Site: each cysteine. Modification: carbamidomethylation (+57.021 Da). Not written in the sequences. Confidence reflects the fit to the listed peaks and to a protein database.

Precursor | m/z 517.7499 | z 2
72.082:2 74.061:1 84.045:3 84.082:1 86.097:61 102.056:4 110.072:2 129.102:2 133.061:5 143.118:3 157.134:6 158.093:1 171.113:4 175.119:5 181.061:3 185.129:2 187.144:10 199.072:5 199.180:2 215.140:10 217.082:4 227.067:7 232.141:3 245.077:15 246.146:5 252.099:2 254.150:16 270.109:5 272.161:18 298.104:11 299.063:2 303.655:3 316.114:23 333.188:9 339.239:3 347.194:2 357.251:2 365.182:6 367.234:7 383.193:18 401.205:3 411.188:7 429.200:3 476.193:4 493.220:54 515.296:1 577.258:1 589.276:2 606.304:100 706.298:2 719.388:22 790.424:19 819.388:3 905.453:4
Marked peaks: {"175.119": "y1", "232.141": "y2", "333.188": "y3", "493.220": "y4", "606.304": "y5", "303.655": "y5²⁺", "719.388": "y6", "790.424": "y7", "905.453": "y8", "245.077": "b2", "316.114": "b3", "429.200": "b4", "158.093": "y1-NH3", "476.193": "y4-NH3", "589.276": "y5-NH3", "227.067": "b2-H2O", "298.104": "b3-H2O", "411.188": "b4-H2O", "102.056": "a1", "217.082": "a2", "401.205": "a4", "157.134": "int AI-CO", "185.129": "int AI", "74.061": "imm. T", "84.045": "imm. E-H2O", "86.097": "imm. L/I"}
Plausible peptides:
* EDAIICTGR (prob. 99%)
Modifications: only the fixed ones | Molecular formula: C41H71N13O16S | Mass error: -1.0 ppm | Explained intensity: 73% | Bonds covered: 8 of 8 | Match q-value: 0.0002 | Observed mass: 1033.485 Da | Residues whose order the peaks leave open: none

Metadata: The sample analysed here came from Enterobacter cloacae. Sample conditions: strain: ATCC 23355; material: cell lysate; extract: streptavidin enrichment of click-labelled proteins. Peptides were generated by digestion with trypsin. The mass spectrometer used for acquisition was Q Exactive Plus. Charge deconvolution was applied to those fragments whose charge was readable.